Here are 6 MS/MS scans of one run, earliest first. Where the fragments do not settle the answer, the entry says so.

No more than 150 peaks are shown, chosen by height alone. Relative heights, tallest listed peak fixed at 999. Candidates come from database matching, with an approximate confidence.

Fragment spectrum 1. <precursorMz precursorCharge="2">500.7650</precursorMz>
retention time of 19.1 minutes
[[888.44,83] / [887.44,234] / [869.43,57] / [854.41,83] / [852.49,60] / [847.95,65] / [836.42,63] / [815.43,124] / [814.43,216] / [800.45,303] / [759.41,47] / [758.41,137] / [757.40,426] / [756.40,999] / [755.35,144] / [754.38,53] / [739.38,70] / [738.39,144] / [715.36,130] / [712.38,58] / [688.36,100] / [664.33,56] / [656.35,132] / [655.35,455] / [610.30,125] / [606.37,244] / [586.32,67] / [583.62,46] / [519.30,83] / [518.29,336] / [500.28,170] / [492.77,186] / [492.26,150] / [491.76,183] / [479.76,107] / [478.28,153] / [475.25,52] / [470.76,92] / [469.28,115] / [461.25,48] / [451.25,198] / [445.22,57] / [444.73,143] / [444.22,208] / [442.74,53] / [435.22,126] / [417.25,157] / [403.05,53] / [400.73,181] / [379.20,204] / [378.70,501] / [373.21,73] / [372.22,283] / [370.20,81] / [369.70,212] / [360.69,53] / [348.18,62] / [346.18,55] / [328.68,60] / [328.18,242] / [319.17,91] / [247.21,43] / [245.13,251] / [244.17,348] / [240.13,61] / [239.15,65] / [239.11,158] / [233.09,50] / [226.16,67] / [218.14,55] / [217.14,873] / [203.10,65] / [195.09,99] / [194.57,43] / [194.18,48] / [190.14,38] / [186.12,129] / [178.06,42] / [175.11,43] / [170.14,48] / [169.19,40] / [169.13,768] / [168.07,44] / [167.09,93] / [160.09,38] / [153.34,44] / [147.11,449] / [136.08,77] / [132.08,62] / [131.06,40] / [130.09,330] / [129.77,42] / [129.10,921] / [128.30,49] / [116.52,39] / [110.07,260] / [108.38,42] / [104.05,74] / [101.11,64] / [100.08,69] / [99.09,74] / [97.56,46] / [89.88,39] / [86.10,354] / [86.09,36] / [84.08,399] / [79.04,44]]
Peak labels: y1 = 147.11, y4 = 417.25, y5 = 518.29, y6 = 655.35, y6++ = 328.18, y7 = 756.40, y7++ = 378.70, y8 = 887.44, y8++ = 444.22, b2 = 245.13, b3 = 346.18, b7 = 755.35, b8 = 854.41, y1-H2O = 129.10, y1-NH3 = 130.09, y6-H2O++ = 319.17, y7-H2O = 738.39, y7-H2O++ = 369.70, y8-H2O = 869.43, y8-H2O++ = 435.22, a2 = 217.14, precursor-H2O++ = 491.76, int(MT) = 233.09, int(TH) = 239.11, Imm-K-NH3 = 84.08, Imm-L/I = 86.10, Imm-K = 101.11, Imm-M = 104.05, Imm-H = 110.07, a2 isotope = 218.14, y6++ isotope = 328.68, y7-H2O++ isotope = 370.20, y7++ isotope = 379.20, y8++ isotope = 444.73, y8++ 2nd isotope = 445.22, precursor-H2O++ isotope = 492.26, y5 isotope = 519.30, y6 isotope = 656.35, y7 isotope = 757.40, y8 isotope = 888.44
Top hit: LMTHTNGVK
Estimated confidence: 0.99
Modifications: none
Chemical formula: C42H73N13O13S
Further peaks fit a co-eluting peptide: GKVEVNPEK [z=2] - b2 = 186.12, y3 = 373.21, y5 = 586.32, y6 = 715.36, y7 = 814.43

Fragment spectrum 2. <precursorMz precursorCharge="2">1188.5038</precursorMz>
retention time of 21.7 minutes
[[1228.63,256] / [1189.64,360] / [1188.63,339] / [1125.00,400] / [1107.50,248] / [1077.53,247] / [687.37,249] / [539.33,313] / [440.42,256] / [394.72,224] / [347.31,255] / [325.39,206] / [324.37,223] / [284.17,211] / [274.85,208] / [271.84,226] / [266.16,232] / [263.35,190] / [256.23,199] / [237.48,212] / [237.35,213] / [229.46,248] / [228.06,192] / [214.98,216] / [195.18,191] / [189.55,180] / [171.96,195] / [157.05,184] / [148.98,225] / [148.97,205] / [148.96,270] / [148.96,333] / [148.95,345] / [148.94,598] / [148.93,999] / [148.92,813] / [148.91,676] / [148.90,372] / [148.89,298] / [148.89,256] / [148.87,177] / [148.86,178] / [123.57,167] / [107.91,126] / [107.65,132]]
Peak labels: y2 = 284.17, y5 = 539.33, y10 = 1077.53, y2-H2O = 266.16
Top hit: LM(ox)NDTTM(ox)HYC(cam)PGC(cam)SHGVVHK
Estimated confidence: 0.60

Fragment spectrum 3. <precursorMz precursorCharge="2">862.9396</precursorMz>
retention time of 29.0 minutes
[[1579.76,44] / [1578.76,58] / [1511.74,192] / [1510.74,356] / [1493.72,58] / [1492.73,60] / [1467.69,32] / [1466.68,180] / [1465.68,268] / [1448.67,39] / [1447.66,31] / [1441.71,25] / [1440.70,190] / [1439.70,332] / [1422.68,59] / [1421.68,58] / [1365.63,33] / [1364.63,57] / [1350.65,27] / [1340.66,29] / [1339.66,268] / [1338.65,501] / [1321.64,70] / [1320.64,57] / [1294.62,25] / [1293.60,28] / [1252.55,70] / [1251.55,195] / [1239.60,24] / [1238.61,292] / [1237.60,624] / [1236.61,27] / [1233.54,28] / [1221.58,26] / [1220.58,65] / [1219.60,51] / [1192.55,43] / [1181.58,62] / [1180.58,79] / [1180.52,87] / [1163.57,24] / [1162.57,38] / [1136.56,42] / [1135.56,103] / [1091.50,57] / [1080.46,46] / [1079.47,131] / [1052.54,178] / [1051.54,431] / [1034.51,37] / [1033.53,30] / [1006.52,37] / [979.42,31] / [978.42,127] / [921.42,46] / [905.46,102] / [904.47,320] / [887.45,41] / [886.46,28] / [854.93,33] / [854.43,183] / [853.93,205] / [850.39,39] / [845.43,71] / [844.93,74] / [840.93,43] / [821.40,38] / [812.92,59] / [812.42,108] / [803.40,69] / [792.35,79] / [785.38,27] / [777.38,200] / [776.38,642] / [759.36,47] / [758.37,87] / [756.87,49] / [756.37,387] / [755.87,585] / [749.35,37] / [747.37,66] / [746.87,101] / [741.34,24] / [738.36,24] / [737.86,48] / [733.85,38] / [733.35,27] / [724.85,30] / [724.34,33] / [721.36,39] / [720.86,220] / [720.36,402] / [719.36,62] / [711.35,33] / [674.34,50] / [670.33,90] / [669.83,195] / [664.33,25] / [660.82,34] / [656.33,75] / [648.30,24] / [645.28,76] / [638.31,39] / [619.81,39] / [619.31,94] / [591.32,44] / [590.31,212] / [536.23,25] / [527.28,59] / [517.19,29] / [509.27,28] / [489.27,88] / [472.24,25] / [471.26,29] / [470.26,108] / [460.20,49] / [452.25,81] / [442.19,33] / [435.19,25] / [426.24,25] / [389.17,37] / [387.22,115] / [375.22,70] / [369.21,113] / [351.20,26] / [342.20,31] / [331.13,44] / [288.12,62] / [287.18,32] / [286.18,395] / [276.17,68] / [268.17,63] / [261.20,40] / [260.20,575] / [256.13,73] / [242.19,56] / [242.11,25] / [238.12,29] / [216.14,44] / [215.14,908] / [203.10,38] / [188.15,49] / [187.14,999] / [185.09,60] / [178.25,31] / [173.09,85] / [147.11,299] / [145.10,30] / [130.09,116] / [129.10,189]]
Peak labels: y1 = 147.11, y2 = 260.20, y3 = 375.22, y4 = 489.27, y5 = 590.31, y6 = 719.36, y7 = 776.38, y8 = 904.47, y9 = 1051.54, y10 = 1180.58, y11 = 1237.60, y11++ = 619.31, y12 = 1338.65, y12++ = 669.83, y13 = 1439.70, y13++ = 720.36, y14 = 1510.74, y14++ = 755.87, y15++ = 812.42, b2 = 215.14, b3 = 286.18, b4 = 387.22, b7 = 674.34, b8 = 821.40, b10 = 1006.52, b11 = 1135.56, b12 = 1236.61, b13 = 1350.65, b14 = 1465.68, b14++ = 733.35, b15 = 1578.76, y1-H2O = 129.10, y1-NH3 = 130.09, y2-H2O = 242.19, y4-NH3 = 472.24, y7-H2O = 758.37, y8-H2O = 886.46, y8-NH3 = 887.45, y9-H2O = 1033.53, y9-NH3 = 1034.51, y10-H2O = 1162.57, y11-NH3 = 1220.58, y12-H2O = 1320.64, y12-NH3 = 1321.64, y12-H2O++ = 660.82, y13-H2O = 1421.68, y13-NH3 = 1422.68, y13-H2O++ = 711.35, y14-H2O = 1492.73, y14-H2O++ = 746.87, b3-H2O = 268.17, b4-H2O = 369.21, b5-H2O = 470.26, b6-H2O = 527.28, b7-H2O = 656.33, b8-H2O = 803.40, b14-H2O = 1447.66, b14-NH3 = 1448.67, b14-H2O++ = 724.34, a2 = 187.14, precursor-H2O++ = 853.93, int(AT-CO) = 145.10, int(AT) = 173.09, int(TT-H2O) = 185.09, int(TT) = 203.10, int(FK) = 276.17, int(TGE) = 288.12, int(TND) = 331.13, int(TTGE) = 389.17, int(TGEF) = 435.19, a2 isotope = 188.15, b2 isotope = 216.14, y2 isotope = 261.20, b3 isotope = 287.18, b5-H2O isotope = 471.26, y5 isotope = 591.32, y11++ isotope = 619.81, y12++ isotope = 670.33, y13++ isotope = 720.86, y13++ 2nd isotope = 721.36, b14-H2O++ isotope = 724.85, b14++ isotope = 733.85, y14-H2O++ isotope = 747.37, y14++ isotope = 756.37, y14++ 2nd isotope = 756.87, y7 isotope = 777.38, y15++ isotope = 812.92, precursor-H2O++ isotope = 854.43, precursor-H2O++ 2nd isotope = 854.93, y9 isotope = 1052.54, b11 isotope = 1136.56, y10-H2O isotope = 1163.57, y10 isotope = 1181.58, y11-NH3 isotope = 1221.58, y11 isotope = 1238.61, y11 2nd isotope = 1239.60, y12 isotope = 1339.66, y12 2nd isotope = 1340.66, y13 isotope = 1440.70, y13 2nd isotope = 1441.71, b14 isotope = 1466.68, b14 2nd isotope = 1467.69, y14-H2O isotope = 1493.72, y14 isotope = 1511.74, b15 isotope = 1579.76
Top hit: TLATTGEFKGETNDLK
Estimated confidence: 0.99
Modifications: none
Chemical formula: C74H121N19O28

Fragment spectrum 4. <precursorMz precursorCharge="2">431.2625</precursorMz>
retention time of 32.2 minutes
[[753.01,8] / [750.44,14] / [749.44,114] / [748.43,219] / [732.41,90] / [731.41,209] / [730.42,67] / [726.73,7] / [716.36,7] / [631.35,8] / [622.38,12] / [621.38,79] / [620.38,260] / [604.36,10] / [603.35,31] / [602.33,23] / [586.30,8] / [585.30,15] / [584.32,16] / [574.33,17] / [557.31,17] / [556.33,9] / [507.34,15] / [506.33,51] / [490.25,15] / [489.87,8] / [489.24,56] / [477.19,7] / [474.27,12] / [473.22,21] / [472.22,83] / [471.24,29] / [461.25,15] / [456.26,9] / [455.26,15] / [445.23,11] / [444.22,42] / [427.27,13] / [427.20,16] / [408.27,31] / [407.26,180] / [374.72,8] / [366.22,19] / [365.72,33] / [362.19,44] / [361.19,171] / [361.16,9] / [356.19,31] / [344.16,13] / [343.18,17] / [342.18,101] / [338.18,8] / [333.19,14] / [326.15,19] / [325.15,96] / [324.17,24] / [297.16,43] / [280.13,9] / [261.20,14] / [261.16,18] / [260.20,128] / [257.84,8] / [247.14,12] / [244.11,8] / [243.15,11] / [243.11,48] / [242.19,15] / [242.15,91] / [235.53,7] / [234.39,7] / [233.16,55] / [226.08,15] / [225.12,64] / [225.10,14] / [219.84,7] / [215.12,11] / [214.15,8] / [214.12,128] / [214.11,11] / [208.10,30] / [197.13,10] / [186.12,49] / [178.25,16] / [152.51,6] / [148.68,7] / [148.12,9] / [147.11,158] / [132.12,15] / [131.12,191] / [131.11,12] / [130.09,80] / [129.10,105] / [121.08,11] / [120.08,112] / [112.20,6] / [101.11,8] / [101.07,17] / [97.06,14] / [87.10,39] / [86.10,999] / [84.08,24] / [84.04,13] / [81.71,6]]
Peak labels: y1 = 147.11, y2 = 260.20, y3 = 407.26, y4 = 506.33, y5 = 620.38, y6 = 748.43, y6++ = 374.72, b2 = 242.15, b3 = 356.19, b4 = 455.26, b5 = 602.33, y1-H2O = 129.10, y1-NH3 = 130.09, y2-H2O = 242.19, y5-NH3 = 603.35, y6-NH3 = 731.41, b2-NH3 = 225.12, b3-H2O = 338.18, b5-H2O = 584.32, b5-NH3 = 585.30, a2 = 214.15, a4 = 427.27, a5 = 574.33, int(NV-CO) = 186.12, int(NV) = 214.12, int(FI-CO) = 233.16, int(QN) = 243.11, int(VF) = 247.14, int(FI) = 261.16, int(QNV) = 342.18, int(NVF) = 361.19, int(NVFI) = 474.27, int(QNVF) = 489.24, Imm-Q-NH3 = 84.04, Imm-K-NH3 = 84.08, Imm-L/I = 86.10, Imm-Q = 101.07, Imm-K = 101.11, Imm-F = 120.08, Imm-L/I isotope = 87.10, Imm-F isotope = 121.08, y1 isotope = 148.12, int(NV) isotope = 215.12, b2 isotope = 243.15, int(QN) isotope = 244.11, y2 isotope = 261.20, int(QNV) isotope = 343.18, int(NVF) isotope = 362.19, y3 isotope = 408.27, b4 isotope = 456.26, int(QNVF) isotope = 490.25, y4 isotope = 507.34, b5-NH3 isotope = 586.30, y5-NH3 isotope = 604.36, y5 isotope = 621.38, y5 2nd isotope = 622.38, y6-NH3 isotope = 732.41, y6 isotope = 749.44, y6 2nd isotope = 750.44
Top hit: IQNVFIK
Estimated confidence: 0.99
Modifications: none
Chemical formula: C41H68N10O10

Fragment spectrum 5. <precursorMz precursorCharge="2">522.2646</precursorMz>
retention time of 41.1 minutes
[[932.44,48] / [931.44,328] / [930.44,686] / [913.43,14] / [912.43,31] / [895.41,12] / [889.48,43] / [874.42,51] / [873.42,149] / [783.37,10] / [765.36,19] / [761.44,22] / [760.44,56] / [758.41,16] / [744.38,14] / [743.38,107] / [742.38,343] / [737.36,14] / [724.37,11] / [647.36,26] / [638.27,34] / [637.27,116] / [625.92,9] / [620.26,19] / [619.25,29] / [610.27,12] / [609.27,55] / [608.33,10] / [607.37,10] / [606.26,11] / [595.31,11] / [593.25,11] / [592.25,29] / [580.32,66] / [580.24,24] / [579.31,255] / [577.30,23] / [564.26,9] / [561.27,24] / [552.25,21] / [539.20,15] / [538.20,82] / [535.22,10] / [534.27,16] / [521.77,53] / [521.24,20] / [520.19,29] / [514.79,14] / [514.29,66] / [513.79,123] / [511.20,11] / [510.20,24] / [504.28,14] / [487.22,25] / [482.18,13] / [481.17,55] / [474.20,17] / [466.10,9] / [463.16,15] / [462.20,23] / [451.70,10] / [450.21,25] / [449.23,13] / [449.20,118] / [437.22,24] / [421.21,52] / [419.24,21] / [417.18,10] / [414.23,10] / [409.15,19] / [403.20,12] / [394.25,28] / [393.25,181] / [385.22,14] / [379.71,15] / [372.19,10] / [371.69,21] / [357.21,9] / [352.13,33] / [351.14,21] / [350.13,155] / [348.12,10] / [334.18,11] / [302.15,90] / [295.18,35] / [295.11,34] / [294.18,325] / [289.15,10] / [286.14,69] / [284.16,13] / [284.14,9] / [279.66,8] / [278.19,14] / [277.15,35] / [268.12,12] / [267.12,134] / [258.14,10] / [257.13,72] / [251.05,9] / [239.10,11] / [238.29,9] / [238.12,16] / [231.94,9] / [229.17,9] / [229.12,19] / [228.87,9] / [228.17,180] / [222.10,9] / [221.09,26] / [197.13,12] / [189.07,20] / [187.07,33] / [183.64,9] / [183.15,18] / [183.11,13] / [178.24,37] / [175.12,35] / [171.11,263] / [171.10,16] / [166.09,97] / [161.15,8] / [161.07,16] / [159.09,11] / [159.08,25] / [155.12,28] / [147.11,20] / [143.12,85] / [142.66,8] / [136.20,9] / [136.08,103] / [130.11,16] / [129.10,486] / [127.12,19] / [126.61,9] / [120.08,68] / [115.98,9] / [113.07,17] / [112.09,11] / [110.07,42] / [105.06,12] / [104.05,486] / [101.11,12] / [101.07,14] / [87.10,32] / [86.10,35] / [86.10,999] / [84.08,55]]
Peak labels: y1 = 166.09, y2 = 294.18, y3 = 393.25, y5 = 579.31, y6 = 742.38, y6++ = 371.69, y7 = 873.42, y8 = 930.44, b2 = 171.11, b3 = 302.15, y2-NH3 = 277.15, y4-H2O = 504.28, y6-H2O = 724.37, y8-H2O = 912.43, b3-H2O = 284.14, a2 = 143.12, int(GE-CO) = 159.08, int(GM-CO) = 161.07, int(GE) = 187.07, int(GM) = 189.07, int(YG) = 221.09, int(VK) = 228.17, int(EV) = 229.12, int(MY-CO) = 267.12, int(GEV) = 286.14, int(MY) = 295.11, int(YGE) = 350.13, int(GMY) = 352.13, int(EVK) = 357.21, int(GMYG) = 409.15, int(YGEV) = 449.20, int(MYGE) = 481.17, Imm-K-NH3 = 84.08, Imm-L/I = 86.10, Imm-K = 101.11, Imm-M = 104.05, Imm-F = 120.08, Imm-Y = 136.08, Imm-L/I isotope = 87.10, Imm-M isotope = 105.06, int(YG) isotope = 222.10, int(VK) isotope = 229.17, int(MY-CO) isotope = 268.12, y2 isotope = 295.18, int(YGE) isotope = 351.14, y6++ isotope = 372.19, y3 isotope = 394.25, int(YGEV) isotope = 450.21, int(MYGE) isotope = 482.18, y5 isotope = 580.32, y6 isotope = 743.38, y6 2nd isotope = 744.38, y7 isotope = 874.42, y8-H2O isotope = 913.43, y8 isotope = 931.44, y8 2nd isotope = 932.44
Top hit: IGMYGEVKF
Estimated confidence: 0.99
Modifications: none
Chemical formula: C49H74N10O13S

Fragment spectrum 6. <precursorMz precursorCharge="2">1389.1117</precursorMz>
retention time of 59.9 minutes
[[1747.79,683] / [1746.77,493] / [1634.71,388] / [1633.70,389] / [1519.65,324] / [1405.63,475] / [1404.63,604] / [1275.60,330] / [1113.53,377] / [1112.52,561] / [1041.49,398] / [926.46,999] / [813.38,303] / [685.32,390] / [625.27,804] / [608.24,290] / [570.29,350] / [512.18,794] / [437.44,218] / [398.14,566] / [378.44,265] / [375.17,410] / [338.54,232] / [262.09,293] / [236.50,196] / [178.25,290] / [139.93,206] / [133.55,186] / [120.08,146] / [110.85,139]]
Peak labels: y4 = 570.29, y5 = 685.32, y6 = 813.38, y7 = 926.46, y8 = 1041.49, y9 = 1112.52, y10 = 1275.60, y11 = 1404.63, y12 = 1519.65, y13 = 1633.70, y14 = 1746.77, b3 = 398.14, b4 = 512.18, b5 = 625.27, b5-NH3 = 608.24, int(M(ox)N) = 262.09, int(M(ox)NI) = 375.17, Imm-F = 120.08, y9 isotope = 1113.53, y11 isotope = 1405.63, y13 isotope = 1634.71
Top hit: SYM(ox)NIC(cam)FVLNDEYADLQDEFFK
Estimated confidence: 0.99
Modifications: oxidation on M3 and carbamidomethylation on C6
Chemical formula: C125H177N27O41S2

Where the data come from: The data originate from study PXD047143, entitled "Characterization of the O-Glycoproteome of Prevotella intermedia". The biological source of the sample is Prevotella intermedia ATCC 25611 = DSM 20706. Prevotella intermedia was fractionated into membrane, soluble, detergent-extracted inner membrane and outer membrane vesicle samples to characterise its O-glycoproteome. Some membrane and vesicle samples were partially deglycosylated with trifluoromethanesulfonic acid. Proteins were separated by SDS-PAGE into 12 gel segments, digested and analysed by LC-MS/MS. Sample conditions: strain: ATCC 25611. Digestion protease: trypsin. Tandem mass spectra were obtained on Orbitrap Fusion Lumos.